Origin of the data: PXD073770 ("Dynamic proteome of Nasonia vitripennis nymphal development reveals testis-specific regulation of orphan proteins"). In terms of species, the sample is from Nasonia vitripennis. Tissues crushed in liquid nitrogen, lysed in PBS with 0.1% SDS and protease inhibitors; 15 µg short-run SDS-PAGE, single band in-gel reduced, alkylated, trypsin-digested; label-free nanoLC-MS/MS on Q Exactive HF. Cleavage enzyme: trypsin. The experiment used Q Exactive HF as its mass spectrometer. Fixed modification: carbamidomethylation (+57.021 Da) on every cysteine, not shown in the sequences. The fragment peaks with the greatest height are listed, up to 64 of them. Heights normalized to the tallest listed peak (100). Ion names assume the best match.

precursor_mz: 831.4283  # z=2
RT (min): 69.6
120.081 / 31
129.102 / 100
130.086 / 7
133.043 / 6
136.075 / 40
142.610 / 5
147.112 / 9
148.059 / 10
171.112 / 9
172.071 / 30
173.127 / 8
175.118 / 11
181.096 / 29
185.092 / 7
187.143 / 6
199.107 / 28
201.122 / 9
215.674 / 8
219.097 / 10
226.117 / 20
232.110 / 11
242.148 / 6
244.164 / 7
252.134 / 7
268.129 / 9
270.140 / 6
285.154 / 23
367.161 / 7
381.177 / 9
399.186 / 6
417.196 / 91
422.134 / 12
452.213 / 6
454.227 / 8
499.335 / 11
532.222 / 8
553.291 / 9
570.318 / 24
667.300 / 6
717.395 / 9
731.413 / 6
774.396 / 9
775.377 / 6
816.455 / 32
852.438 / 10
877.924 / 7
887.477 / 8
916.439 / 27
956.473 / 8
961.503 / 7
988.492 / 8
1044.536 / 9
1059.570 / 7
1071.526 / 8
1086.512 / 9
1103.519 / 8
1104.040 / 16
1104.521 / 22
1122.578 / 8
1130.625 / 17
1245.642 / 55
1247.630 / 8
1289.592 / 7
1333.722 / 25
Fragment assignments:
| m/z | ion |
|---|---|
| 417.196 | y4 |
| 1245.642 | b12 |
| 816.455 | b7 |
| 120.081 | imm(F) |
| 570.318 | b5 |
| 226.117 | b2-H2O |
| 1130.625 | b11 |
| 148.059 | y1 |
| 219.097 | y2 |
| 717.395 | b6 |
| 553.291 | b5-NH3 |
| 454.227 | b4-NH3 |
| 532.222 | y5 |
| 1059.570 | b10 |
| 399.186 | y4-H2O |
Sequences that fit:
  KDLNVFVGSVADPTAE, 90%
Molecular formula: C73H116N18O26
Monoisotopic mass: 1660.8308 Da
Explained intensity: 34%
Bonds covered: 8 of 15
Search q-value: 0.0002
Organism: Nasonia vitripennis
Precursor neutral mass: 1660.842 Da